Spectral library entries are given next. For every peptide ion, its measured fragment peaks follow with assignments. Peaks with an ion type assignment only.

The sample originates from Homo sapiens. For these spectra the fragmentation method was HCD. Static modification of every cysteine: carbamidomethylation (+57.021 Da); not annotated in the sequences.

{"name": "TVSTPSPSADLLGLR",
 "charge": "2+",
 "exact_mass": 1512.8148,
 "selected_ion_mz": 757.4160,
 "MZ": [157.098,173.129,175.119,185.092,201.124,270.146,288.155,345.226,371.194,389.204,458.310,471.277,563.318,571.393,686.423,941.540,1028.576,1125.628,1313.717,1314.723],
 "RelativeIntensity": [3,67,9,13,69,14,5,9,38,3,3,4,10,10,3,38,4,100,16,16],
 "annotation": ["int. PS-CO","a(2)","y(1)","int. PS","b(2)","b(3)-H2O","b(3)","y(3)","b(4)-H2O","b(4)","y(4)","y(9)++","y(11)++","y(5)","y(6)","y(9)","y(10)","y(11)","y(13)","y(13) isotope"]}
Confidence: 99%

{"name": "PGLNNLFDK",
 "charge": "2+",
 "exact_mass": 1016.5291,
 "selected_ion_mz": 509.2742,
 "MZ": [120.082,127.088,129.103,130.087,147.114,155.083,228.136,229.095,240.172,244.131,262.141,268.167,342.179,382.212,409.211,479.228,496.255,500.763,522.295,581.345,592.313,609.341,636.340,733.356,739.384,750.383,863.467,871.433,903.469,920.489],
 "RelativeIntensity": [14,13,23,19,31,53,5,10,5,6,41,12,17,14,35,19,14,8,11,7,10,12,14,5,4,36,28,12,6,100],
 "annotation": ["imm F","a(2)","y(1)-H2O","y(1)-NH3","y(1)","b(2)","int. LN","int. NN","a(3)","y(2)-H2O","y(2)","b(3)","int. LNN","b(4)","y(3)","b(5)-NH3","b(5)","prec-NH3++","y(4)","a(6)","b(6)-NH3","b(6)","y(5)","y(6)-NH3","b(7)-NH3","y(6)","y(7)","b(8)","y(8)-NH3","y(8)"]}
Confidence: 99%

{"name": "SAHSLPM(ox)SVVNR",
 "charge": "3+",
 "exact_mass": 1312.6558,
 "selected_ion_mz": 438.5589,
 "MZ": [110.071,131.081,175.119,225.098,245.095,272.135,278.125,288.150,289.161,296.135,297.156,365.157,371.206,377.714,383.168,388.230,400.707,409.713,417.228,468.258,478.241,487.298,496.251,556.322,574.330,657.367,721.363,740.338,809.362],
 "RelativeIntensity": [13,6,22,6,7,15,6,14,18,10,24,16,7,6,14,100,9,10,7,8,35,28,35,7,70,11,7,6,9],
 "annotation": ["imm H","a(2)","y(1)","int. HS","int. PM(ox)","y(2)-NH3","b(3)-H2O","b(6)-H2O++","y(2)","b(3)","b(6)++","b(4)-H2O","y(3)-NH3","y(7)-CH4SO++","b(4)","y(3)","y(7)-H2O++","y(7)++","prec-CH4SO+++","a(5)","b(5)-H2O","y(4)","b(5)","y(5)-H2O","y(5)","y(6)-CH4SO","y(6)","b(7)","b(8)-H2O"]}
Confidence: 99%

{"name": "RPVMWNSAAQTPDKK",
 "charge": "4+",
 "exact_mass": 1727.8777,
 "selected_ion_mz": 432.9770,
 "MZ": [129.103,131.082,147.113,159.079,159.092,202.083,254.162,275.208,341.184,353.230,394.221,456.279,473.256,484.272,487.288,521.766,530.278,588.333,614.802,670.351,716.398,787.433,858.477,945.510],
 "RelativeIntensity": [24,9,23,10,90,8,25,32,8,96,19,44,21,100,41,22,17,30,7,21,8,37,8,8],
 "annotation": ["y(1)-H2O","int. SA-CO","y(1)","int. SA","imm W","int. NS","b(2)","y(2)","int. PDK","b(3)","y(7)++","a(4)","y(9)++","b(4)","y(4)","y(10)-NH3++","y(10)++","y(5)","y(11)-NH3++","b(5)","y(6)","y(7)","y(8)","y(9)"]}
Confidence: 99%

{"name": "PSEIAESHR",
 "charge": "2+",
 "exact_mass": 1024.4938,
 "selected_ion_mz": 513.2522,
 "MZ": [157.097,167.082,175.119,185.093,296.123,314.136,399.213,528.252,599.291,712.376,841.413,928.448],
 "RelativeIntensity": [19,14,15,15,24,49,22,25,100,76,45,99],
 "annotation": ["a(2)","b(2)-H2O","y(1)","b(2)","b(3)-H2O","b(3)","y(3)","y(4)","y(5)","y(6)","y(7)","y(8)"]}
Confidence: 99%

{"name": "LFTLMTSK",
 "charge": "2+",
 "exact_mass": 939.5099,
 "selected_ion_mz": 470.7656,
 "MZ": [120.082,129.103,130.087,147.114,187.145,197.130,215.141,216.136,221.130,233.099,233.167,234.146,249.125,261.162,317.183,335.195,344.199,346.181,362.210,405.217,447.231,448.226,461.760,466.236,579.321,662.359,680.369,809.427,827.438],
 "RelativeIntensity": [65,7,3,8,8,2,10,4,3,3,85,14,3,21,3,29,7,5,5,8,4,6,6,30,19,9,100,21,29],
 "annotation": ["imm F","y(1)-H2O","y(1)-NH3","y(1)","int. TL-CO","int. TL-H2O","int. TL","y(2)-H2O","int. FT-CO","int. MT","a(2)","y(2)","int. FT","b(2)","y(3)-H2O","y(3)","b(3)-H2O","int. TLM","b(3)","y(7)-H2O++","int. TLMT","y(4)-H2O","prec-H2O++","y(4)","y(5)","y(6)-H2O","y(6)","y(7)-H2O","y(7)"]}
Confidence: 99%